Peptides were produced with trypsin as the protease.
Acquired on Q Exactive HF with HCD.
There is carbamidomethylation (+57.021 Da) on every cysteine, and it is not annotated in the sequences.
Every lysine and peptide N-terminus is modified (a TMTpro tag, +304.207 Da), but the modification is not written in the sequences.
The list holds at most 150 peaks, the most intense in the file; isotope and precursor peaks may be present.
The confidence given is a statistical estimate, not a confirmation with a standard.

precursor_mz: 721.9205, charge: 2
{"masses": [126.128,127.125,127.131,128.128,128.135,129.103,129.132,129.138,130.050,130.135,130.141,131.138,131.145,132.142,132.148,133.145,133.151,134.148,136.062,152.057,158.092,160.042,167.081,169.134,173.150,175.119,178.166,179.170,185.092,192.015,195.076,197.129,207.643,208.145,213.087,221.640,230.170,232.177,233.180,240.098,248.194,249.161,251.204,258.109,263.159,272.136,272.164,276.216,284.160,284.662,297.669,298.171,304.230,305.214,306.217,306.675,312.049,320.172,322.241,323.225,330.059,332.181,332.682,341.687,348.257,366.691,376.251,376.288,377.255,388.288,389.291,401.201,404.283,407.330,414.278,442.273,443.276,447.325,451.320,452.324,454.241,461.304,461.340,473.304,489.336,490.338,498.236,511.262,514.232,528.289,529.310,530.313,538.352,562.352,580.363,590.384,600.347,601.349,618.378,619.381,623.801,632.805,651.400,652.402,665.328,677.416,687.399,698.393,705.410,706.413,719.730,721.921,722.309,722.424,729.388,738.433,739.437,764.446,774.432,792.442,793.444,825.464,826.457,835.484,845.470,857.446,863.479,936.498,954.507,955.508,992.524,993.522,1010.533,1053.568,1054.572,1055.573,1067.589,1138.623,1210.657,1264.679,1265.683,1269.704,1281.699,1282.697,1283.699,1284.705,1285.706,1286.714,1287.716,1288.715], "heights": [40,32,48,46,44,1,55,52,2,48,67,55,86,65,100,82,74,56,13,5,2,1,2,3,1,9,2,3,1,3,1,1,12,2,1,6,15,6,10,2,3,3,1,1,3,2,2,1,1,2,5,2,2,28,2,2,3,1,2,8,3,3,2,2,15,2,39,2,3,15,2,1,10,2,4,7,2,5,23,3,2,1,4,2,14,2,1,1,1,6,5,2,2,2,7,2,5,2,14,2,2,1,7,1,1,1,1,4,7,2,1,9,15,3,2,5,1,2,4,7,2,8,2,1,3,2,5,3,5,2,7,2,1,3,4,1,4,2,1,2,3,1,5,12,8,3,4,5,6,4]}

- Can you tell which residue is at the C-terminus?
  K, lysine.

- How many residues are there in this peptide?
  Its length is 8 residues.

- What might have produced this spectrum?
  AIESSAEK
Match confidence: 0.99

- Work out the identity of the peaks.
  * 451.32 = y1+
* 580.36 = y2+
* 651.40 = y3+
* 738.43 = y4+
* 825.46 = y5+
* 954.51 = y6+
* 1067.59 = y7+
* 376.25 = b1+
* 489.34 = b2+
* 618.38 = b3+
* 705.41 = b4+
* 792.44 = b5+
* 863.48 = b6+
* 992.52 = b7+
* 562.35 = y2-H2O+
* 936.50 = y6-H2O+
* 687.40 = b4-H2O+
* 774.43 = b5-H2O+
* 845.47 = b6-H2O+
* 348.26 = a1+
* 461.34 = a2+
* 590.38 = a3+
* 677.42 = a4+
* 764.45 = a5+
* 835.48 = a6+
* 721.92 = precursor++
* 305.21 = whole tag
* 126.13 = tag reporter
* 127.13 = tag reporter
* 127.13 = tag reporter
* 128.13 = tag reporter
* 128.14 = tag reporter
* 129.13 = tag reporter
* 129.14 = tag reporter
* 130.14 = tag reporter
* 130.14 = tag reporter
* 131.14 = tag reporter
* 131.15 = tag reporter
* 132.14 = tag reporter
* 132.15 = tag reporter
* 133.15 = tag reporter
* 133.15 = tag reporter
* 134.15 = tag reporter
* 306.22 = whole tag iso1
* 377.26 = b1+ iso1
* 452.32 = y1+ iso1
* 490.34 = b2+ iso1
* 619.38 = b3+ iso1
* 652.40 = y3+ iso1
* 706.41 = b4+ iso1
* 722.42 = precursor++ iso1
* 739.44 = y4+ iso1
* 793.44 = b5+ iso1
* 955.51 = y6+ iso1
* 993.52 = b7+ iso1

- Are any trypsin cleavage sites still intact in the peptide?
  None were missed.

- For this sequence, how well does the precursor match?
  The calculated m/z equals 721.9210; accordingly, the error equals -0.6 ppm.

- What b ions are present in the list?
  b1, b2, b3, b4, b5, b6 and b7.